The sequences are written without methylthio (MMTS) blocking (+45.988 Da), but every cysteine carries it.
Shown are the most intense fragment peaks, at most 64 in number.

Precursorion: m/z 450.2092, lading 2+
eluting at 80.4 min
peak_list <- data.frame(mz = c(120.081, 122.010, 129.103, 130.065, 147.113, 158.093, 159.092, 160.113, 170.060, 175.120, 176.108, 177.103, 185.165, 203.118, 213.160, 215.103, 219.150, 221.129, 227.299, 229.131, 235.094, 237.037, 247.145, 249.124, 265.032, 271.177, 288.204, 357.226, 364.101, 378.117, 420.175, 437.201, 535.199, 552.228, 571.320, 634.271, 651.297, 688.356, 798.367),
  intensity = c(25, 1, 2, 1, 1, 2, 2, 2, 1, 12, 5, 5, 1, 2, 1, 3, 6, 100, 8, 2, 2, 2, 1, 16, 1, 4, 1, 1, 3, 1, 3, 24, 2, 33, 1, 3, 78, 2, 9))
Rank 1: TFVDCLR
Assignment confidence: very strong, 99%
Error: -0.3 ppm
Cleavages seen: 6 of 6
Neutral mass: 898.404 Da
Ions assigned:
* 120.081 = Imm-F
* 158.093 = y1-NH3
* 175.120 = y1
* 215.103 = int. VD
* 219.150 = int. FV-CO
* 221.129 = a2
* 237.037 = int. DC-CO
* 247.145 = int. FV
* 249.124 = b2
* 265.032 = int. DC
* 271.177 = y2-NH3
* 288.204 = y2
* 364.101 = int. VDC
* 378.117 = int. DCL
* 420.175 = y3-NH3
* 437.201 = y3
* 535.199 = y4-NH3
* 552.228 = y4
* 634.271 = y5-NH3
* 651.297 = y5
* 798.367 = y6

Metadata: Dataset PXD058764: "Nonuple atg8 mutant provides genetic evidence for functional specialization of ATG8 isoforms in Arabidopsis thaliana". Taxon: Arabidopsis thaliana. Sample conditions: strain: Col-0; material: seedlings, 7-day-old; extract: streptavidin pull-down of biotinylated proteins, on-bead trypsin digest. enzyme=trypsin. Instrument: Orbitrap Exploris 480; fragmentation: HCD.